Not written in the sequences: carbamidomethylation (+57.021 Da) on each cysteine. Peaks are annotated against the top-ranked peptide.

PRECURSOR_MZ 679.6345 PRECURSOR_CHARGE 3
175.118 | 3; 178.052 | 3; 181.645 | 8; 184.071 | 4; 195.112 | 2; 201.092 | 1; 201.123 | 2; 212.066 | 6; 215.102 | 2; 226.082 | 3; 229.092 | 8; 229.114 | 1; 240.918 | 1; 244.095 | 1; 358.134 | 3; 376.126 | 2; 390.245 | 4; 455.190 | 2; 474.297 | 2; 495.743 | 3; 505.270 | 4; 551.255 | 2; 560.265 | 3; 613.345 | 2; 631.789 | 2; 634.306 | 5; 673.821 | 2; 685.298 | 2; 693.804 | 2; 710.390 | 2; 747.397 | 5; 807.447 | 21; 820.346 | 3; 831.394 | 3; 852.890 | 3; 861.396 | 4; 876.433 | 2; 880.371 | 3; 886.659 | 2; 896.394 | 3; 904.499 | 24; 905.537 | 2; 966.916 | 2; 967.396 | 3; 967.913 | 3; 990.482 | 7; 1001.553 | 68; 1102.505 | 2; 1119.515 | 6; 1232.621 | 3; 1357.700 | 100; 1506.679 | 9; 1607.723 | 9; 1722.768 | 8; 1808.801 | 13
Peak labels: 1808.80 y15, 1506.68 y12, 1607.72 y13, 229.09 b2, 990.48 y8, 1119.52 y9, 212.07 b2-NH3, 747.40 y6, 634.31 y5, 390.25 y3, 505.27 y4, 861.40 y14^2+, 560.27 y9^2+, 896.39 y15-NH3^2+, 495.74 y8^2+, 876.43 y7, 1102.51 y9-NH3, 673.82 y11^2+, 376.13 NTC internal, 551.26 y9-H2O^2+
Candidate: NNSNTCNIENELEDSRK, high
Modifications: only the fixed ones
Chemical formula: C78H129N27O35S
Theoretical neutral mass: 2035.8865 Da
Mass error: -2.4 ppm
Matched intensity: 25%
Backbone bonds with an ion: 12 of 16
Protein: ATPase family AAA domain-containing protein 2 (ATAD2, Q6PL18)
Residues: 1241-1257
Residues whose order the peaks leave open: N7-I8, S15-K17

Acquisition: Derived from Homo sapiens. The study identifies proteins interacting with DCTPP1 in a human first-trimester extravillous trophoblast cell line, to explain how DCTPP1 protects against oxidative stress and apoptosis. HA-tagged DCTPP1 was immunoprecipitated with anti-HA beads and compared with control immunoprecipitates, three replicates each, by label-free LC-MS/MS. Conditions of this sample: strain: HTR-8/SVneo; material: cell lysate; treatment: anti-HA immunoprecipitation; extract: anti-HA immunoprecipitate, in-gel tryptic digest. Cleavage enzyme: trypsin. Acquisition instrument: Orbitrap Eclipse. These are deconvoluted peaks, so an ion of higher charge, the precursor included, can appear at its 1+ m/z.